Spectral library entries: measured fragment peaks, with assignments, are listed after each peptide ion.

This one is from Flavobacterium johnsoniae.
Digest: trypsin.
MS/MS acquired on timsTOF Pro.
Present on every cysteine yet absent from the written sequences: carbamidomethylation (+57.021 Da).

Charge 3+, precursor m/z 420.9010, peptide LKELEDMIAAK
197.13 397
263.09 269
284.16 252
289.19 893 y3
304.13 277
326.18 316
353.22 340 b3-H2O
358.16 440
360.15 301
369.18 542
371.23 947 b3
399.23 507
402.27 778 y4
409.24 307
417.23 457
443.26 313
455.26 459
502.27 363
508.27 257
527.31 264
533.31 416 y5
550.32 303
571.35 490
578.31 329
589.35 388
597.28 682
611.36 257
615.30 989
635.30 573
648.34 999 y6
672.40 287
711.35 476 b6-NH3
728.38 716 b6
746.34 310
753.41 294
775.18 360
844.41 273
860.43 257
966.46 377
1161.50 350
ID confidence: confident, 99%

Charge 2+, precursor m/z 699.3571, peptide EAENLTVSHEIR
268.09 54
399.63 85
400.23 37 y3-NH3
426.17 77 b4-H2O
427.16 38
444.18 92 b4
504.18 91
512.25 38
514.25 81
537.28 65 y4-NH3
539.26 52 b5-H2O
545.61 108
557.26 77 b5
572.79 43
583.32 116
595.28 63
598.81 43
599.82 86
625.31 65
634.83 11 y11^2
640.29 243 b6-H2O
641.33 95 y5
644.34 33
677.83 83
740.41 35 y6
801.43 51
841.46 280 y7
937.47 66
1009.46 90
1052.56 62
1068.56 54 y9
1115.48 11
1184.67 56
1209.60 59
1363.66 115
1397.72 999
ID confidence: confident, 99%